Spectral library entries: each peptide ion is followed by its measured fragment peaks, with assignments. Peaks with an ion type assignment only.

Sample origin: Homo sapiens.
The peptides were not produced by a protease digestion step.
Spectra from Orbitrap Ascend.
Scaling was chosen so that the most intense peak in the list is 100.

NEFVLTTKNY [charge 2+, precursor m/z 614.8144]
(120.081,87) F immonium;
(136.076,90) Y immonium;
(216.098,55) a2;
(226.083,62) b2-H2O;
(244.093,60) b2;
(391.161,100) b3;
(424.219,30) y3;
(626.313,39) y5;
(739.399,62) y6;
(838.465,37) y7;
(985.535,51) y8
Estimated confidence: near certain

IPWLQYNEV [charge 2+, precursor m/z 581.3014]
(118.086,21) y1;
(136.076,87) Y immonium;
(159.092,27) W immonium;
(211.144,12) b2;
(226.083,16) int. NE-H2O;
(229.118,45) y2-H2O;
(244.093,14) int. NE;
(256.145,12) int. PW-CO;
(278.115,15) int. YN;
(284.139,34) int. PW;
(397.224,60) b3;
(482.314,17) a4;
(510.306,29) b4;
(525.283,37) int. PWLQ;
(638.366,100) b5;
(688.345,19) int. PWLQY;
(773.436,16) a6;
(801.434,35) b6;
(887.480,11) a7;
(915.474,62) b7;
(1027.494,12) b8-NH3;
(1044.518,79) b8
Estimated confidence: near certain

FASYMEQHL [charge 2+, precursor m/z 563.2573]
(110.071,11) H immonium;
(120.081,100) F immonium;
(136.076,38) Y immonium;
(191.118,51) a2;
(219.113,19) b2;
(269.161,25) y2;
(306.146,9) b3;
(508.251,7) y4-H2O;
(526.260,7) y4;
(657.305,32) y5;
(820.367,14) y6;
(907.400,84) y7;
(978.439,16) y8
Estimated confidence: near certain

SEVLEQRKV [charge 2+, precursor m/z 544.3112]
(189.087,36) a2;
(217.082,56) b2;
(246.182,5) y2;
(316.151,23) b3;
(386.738,14) y6^2;
(491.790,5) y8-H2O^2;
(530.342,27) y4;
(535.300,8) precursor-H2O^2;
(542.306,8) int. EQRK;
(659.384,54) y5;
(754.460,6) y6-H2O;
(772.469,90) y6;
(871.536,100) y7
Estimated confidence: near certain

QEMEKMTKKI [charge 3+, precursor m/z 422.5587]
(240.098,66) b2-H2O;
(241.083,28) b2-NH3;
(260.197,52) y2;
(371.138,21) b3-H2O;
(416.555,82) precursor-H2O^3;
(439.265,21) y7^2;
(489.287,31) int. KMTK;
(489.341,41) y4;
(494.734,21) b8-H2O^2;
(500.182,44) b4-H2O;
(558.782,22) b9-H2O^2;
(620.380,25) y5;
(748.476,58) y6;
(859.509,29) y7-H2O;
(1008.559,100) y8;
(1117.545,68) b9-NH3
Estimated confidence: near certain